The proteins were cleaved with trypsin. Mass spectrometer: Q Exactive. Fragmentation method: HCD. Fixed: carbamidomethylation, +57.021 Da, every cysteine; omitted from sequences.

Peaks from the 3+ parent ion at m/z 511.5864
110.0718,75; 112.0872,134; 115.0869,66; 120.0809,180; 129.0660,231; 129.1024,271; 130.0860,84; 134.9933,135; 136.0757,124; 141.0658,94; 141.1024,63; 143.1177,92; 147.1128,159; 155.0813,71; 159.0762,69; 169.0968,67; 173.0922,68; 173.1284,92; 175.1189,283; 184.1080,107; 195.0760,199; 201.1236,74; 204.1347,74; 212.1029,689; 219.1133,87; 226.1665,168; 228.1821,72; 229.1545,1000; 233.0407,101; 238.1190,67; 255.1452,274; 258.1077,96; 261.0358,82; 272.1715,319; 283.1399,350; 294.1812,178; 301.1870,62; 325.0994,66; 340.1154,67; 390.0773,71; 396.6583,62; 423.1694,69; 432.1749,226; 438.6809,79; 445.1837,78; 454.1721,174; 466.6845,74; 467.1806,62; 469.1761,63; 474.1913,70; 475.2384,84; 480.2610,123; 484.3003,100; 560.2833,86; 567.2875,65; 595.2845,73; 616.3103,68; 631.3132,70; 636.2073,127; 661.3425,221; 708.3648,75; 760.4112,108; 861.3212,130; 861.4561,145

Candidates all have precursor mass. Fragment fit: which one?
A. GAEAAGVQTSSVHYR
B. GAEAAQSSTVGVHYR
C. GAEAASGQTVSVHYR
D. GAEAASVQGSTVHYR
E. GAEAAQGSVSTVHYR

C, i.e. GAEAASGQTVSVHYR. The counts of b and y ions that match are 6 for A, 5 for B, 8 for C, 5 for D and 6 for E.

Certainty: secure
Assigned peaks: y1+ = 175.1189, y3+ = 475.2384, y5+ = 661.3425, y6+ = 760.4112, y7+ = 861.4561, y10++ = 567.2875, b2+ = 129.0660, b3+ = 258.1077, immonium H = 110.0718, immonium R-NH3 = 112.0872, immonium Y = 136.0757